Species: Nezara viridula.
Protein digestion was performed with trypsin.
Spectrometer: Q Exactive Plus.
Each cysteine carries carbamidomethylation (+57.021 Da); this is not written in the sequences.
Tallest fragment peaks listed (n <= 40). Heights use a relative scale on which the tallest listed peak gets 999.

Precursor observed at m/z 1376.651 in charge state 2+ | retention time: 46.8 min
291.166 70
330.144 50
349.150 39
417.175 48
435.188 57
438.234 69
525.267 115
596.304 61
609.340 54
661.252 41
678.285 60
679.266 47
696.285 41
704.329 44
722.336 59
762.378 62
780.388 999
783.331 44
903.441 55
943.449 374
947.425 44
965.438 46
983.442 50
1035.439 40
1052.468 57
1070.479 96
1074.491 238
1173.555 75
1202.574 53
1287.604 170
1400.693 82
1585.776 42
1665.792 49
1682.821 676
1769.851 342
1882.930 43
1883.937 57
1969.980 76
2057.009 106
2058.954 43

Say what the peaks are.
- 291.17: y3 +GSK
- 438.23: y4 +F
- 525.27: y5 +S
- 596.30: y6 +A
- 780.39: y8 +PS
- 943.45: y9 +Y
- 1074.49: y10 +M
- 1173.56: y11 +V
- 1287.60: y12 +N
- 1400.69: y13 +I
- 1585.78: y15 +GQ
- 1682.82: y16 +P
- 1769.85: y17 +S
- 1882.93: y18 +L
- 1969.98: y19 +S
- 2057.01: y20 +S
- 1202.57: y23 2+ +PSY
- 349.15: b3 +SFN
- 783.33: b7
- 983.44: b9 +SL
- 1070.48: b10 +S
- 762.38: y8-H2O
- 1665.79: y16-NH3
- 678.29: b6-H2O
- 679.27: b6-NH3
- 965.44: b9-H2O
- 1052.47: b10-H2O
- 435.19: PSYS internal
- 1883.94: y18 iso1

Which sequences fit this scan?
SFNPSYSSLSPGQINVMYPSASFGSK (99%)

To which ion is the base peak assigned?
That peak, m/z 780.388, is y8: the last 8 residues (PSASFGSK), charge 1+.

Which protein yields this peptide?
SUEL-type lectin domain-containing protein (NEZAVI_LOCUS14679, A0A9P0HSF6), residues 971 to 996.

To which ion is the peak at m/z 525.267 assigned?
m/z 525.267: y5, the last 5 residues (SFGSK), charge 1+.